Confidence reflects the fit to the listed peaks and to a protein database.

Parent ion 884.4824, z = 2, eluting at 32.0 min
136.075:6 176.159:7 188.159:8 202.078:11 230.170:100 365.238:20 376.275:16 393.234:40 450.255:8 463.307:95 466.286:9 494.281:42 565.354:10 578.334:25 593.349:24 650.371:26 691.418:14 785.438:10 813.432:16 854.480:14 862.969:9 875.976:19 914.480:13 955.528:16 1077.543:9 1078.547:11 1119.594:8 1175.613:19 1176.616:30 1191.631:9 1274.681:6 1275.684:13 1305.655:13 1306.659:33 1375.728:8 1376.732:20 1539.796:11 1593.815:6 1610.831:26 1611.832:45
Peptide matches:
1. (tmt)-YTVGYTYIDSK(tmt), 99%
Elemental formula: C77[13C]8H128N14[15N]2O24 | Monoisotopic mass: 1766.9496 Da | Error: +0.3 ppm | Matched intensity: 67% | Cleavages seen: 10 of 10 | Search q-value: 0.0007 | Order not shown by the fragments: none
Fragment annotation:
136.075	imm(Y)
230.170	whole tag
365.238	a1
376.275	y1
393.234	b1
463.307	y2
466.286	a2
494.281	b2
565.354	a3
578.334	y3
593.349	b3
650.371	b4
691.418	y4
785.438	a5
813.432	b5
854.480	y5
914.480	b6
955.528	y6
1077.543	b7
1175.613	y8
1274.681	y9
1305.655	b9
1375.728	y10

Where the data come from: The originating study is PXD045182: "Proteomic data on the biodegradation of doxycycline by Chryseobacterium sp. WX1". The sample was prepared from Chryseobacterium sp. P567. A doxycycline-degrading bacterium, Chryseobacterium sp. WX1, was studied to understand the molecular basis of doxycycline degradation. Cells were grown in triplicate in degradation medium with or without doxycycline (50 mg/L) for 24 h, and proteomes were compared by TMT-labelled quantitative proteomics, with the pooled TMT sample fractionated into 14 runs. Sample details: strain: WX1; material: cells; time: 24 h; medium: doxycycline degradation medium. The peptides result from digestion with trypsin. Instrument = Orbitrap Exploris 480; fragmentation = HCD.